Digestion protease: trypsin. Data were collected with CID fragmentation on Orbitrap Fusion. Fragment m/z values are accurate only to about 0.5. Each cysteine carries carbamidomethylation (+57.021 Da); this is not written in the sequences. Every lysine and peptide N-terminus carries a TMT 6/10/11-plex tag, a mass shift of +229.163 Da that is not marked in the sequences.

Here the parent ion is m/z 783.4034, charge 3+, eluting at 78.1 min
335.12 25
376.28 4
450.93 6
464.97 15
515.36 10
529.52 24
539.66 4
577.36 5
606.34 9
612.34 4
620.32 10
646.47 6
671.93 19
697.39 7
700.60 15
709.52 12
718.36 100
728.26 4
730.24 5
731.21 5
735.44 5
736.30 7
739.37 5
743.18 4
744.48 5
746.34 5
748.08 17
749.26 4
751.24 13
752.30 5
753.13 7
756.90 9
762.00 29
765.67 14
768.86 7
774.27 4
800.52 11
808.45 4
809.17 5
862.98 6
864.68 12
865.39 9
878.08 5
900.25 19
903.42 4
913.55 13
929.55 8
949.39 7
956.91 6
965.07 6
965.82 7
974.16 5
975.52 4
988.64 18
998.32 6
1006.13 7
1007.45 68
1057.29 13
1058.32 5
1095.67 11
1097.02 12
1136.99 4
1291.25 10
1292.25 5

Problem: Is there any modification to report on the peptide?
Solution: Negative.

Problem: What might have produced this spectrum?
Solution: LKVEEPGMGAEEAVDCR
Est. probability: 99%

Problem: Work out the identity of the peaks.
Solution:
y2 335.12
b4^2+ 464.97
b5^2+ 529.52
b7^2+ 606.34
y5 620.32
y12^2+ 646.47
b8^2+ 671.93
b9^2+ or b2 700.60
y6-18 731.21
b11^2+ 800.52
b12^2+ 865.39
y8 949.39
b15^2+ 1007.45